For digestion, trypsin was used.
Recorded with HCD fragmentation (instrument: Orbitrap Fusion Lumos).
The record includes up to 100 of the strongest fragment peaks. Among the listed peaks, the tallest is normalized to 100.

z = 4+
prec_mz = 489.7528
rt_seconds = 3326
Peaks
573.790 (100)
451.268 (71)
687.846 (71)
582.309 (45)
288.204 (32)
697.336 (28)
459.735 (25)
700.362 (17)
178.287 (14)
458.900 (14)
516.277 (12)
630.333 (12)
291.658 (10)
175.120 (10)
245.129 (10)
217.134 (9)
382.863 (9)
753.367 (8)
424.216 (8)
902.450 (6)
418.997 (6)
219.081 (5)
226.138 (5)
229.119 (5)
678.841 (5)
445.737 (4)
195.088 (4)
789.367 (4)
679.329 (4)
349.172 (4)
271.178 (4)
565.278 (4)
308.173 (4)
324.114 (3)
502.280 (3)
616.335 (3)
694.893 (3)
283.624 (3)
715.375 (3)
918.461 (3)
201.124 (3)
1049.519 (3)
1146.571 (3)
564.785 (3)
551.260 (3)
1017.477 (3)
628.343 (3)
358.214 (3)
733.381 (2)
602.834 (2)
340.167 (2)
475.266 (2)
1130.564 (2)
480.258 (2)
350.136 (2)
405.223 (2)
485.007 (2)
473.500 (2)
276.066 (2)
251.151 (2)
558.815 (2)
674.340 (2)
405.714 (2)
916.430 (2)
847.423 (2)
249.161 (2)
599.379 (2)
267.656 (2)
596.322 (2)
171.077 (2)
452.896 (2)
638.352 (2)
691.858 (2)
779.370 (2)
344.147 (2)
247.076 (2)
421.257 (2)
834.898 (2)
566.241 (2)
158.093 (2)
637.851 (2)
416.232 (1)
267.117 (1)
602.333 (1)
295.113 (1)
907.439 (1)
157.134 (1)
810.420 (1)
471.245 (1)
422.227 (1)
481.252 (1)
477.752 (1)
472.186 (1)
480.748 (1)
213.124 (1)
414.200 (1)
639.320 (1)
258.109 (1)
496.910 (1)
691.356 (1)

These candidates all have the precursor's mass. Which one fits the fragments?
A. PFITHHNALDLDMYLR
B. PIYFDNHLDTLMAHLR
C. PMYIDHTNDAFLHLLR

Chosen: A (PFITHHNALDLDMYLR). The b and y ion matches total 27 for A, 3 for B and 3 for C.

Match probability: 0.99
Annotation: 573.790 is b10++ | 451.268 is y3 | 687.846 is b12++ | 582.309 is y4 | 288.204 is y2 | 697.336 is y5 | 459.735 is b8++ | 458.900 is b12+++ | 516.277 is b9++ | 630.333 is b11++ | 291.658 is y4++ | 175.120 is y1 | 245.129 is b2 | 217.134 is a2 | 382.863 is b10+++ | 753.367 is b13++ | 424.216 is b7++ | 219.081 is internal-DM-CO | 226.138 is y3++ | 229.119 is internal-LD | 678.841 is b12-H2O++ | 679.329 is y5-H2O | 349.172 is y5++ | 271.178 is y2-NH3 | 565.278 is y4-NH3 | 715.375 is b6-H2O | 918.461 is b8 | 201.124 is internal-LD-CO | 1146.571 is b10 | 564.785 is b10-H2O++ | 358.214 is b3 | 733.381 is b6 | 340.167 is y5-H2O++ | 405.714 is y6++ | 847.423 is b7 | 596.322 is b5 | 344.147 is internal-DLD | 247.076 is internal-DM | 834.898 is b14++ | 158.093 is y1-NH3 | 267.117 is internal-MY-CO | 295.113 is internal-MY | 907.439 is y7-H2O | 810.420 is y6 | 414.200 is internal-NALD